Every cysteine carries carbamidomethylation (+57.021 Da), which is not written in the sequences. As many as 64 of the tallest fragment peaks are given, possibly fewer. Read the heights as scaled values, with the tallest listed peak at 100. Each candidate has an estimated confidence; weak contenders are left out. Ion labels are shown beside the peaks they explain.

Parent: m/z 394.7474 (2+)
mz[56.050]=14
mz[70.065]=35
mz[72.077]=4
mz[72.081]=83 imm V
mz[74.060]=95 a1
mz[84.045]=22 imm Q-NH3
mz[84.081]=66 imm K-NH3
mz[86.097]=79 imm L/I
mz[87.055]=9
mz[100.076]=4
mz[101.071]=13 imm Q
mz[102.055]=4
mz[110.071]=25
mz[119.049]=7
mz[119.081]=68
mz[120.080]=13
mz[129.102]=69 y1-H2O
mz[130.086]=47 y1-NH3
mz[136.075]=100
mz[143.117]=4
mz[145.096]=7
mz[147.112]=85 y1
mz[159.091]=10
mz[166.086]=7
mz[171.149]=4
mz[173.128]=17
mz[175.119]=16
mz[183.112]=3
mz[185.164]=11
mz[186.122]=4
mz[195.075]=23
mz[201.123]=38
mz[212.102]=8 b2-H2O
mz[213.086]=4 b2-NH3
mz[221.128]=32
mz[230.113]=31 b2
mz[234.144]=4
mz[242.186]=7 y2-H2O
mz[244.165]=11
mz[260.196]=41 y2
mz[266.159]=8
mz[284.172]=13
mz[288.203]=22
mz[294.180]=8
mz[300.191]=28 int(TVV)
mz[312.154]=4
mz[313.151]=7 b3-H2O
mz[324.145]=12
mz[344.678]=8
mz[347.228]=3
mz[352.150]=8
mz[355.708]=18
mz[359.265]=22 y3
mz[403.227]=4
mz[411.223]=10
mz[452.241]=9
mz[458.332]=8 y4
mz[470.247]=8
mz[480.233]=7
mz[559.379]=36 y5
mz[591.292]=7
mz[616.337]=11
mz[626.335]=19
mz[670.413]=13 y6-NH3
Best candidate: TQTVVLK (secure)
Elemental formula: C35H65N9O11
Theoretical neutral mass: 787.4804 Da
Precursor mass error: -0.1 ppm
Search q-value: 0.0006
Protein's organism: Mytilus edulis
Precursor neutral mass: 787.480 Da

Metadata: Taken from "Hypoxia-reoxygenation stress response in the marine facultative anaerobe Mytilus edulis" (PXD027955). The sample originates from Mytilus edulis. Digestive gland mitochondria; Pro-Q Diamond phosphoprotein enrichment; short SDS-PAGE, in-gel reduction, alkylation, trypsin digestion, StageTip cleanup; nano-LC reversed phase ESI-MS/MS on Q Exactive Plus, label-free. Conditions of this sample: material: digestive gland mitochondria; extract: phosphoprotein enrichment; treatment: normoxic control. Protease for the digest: trypsin.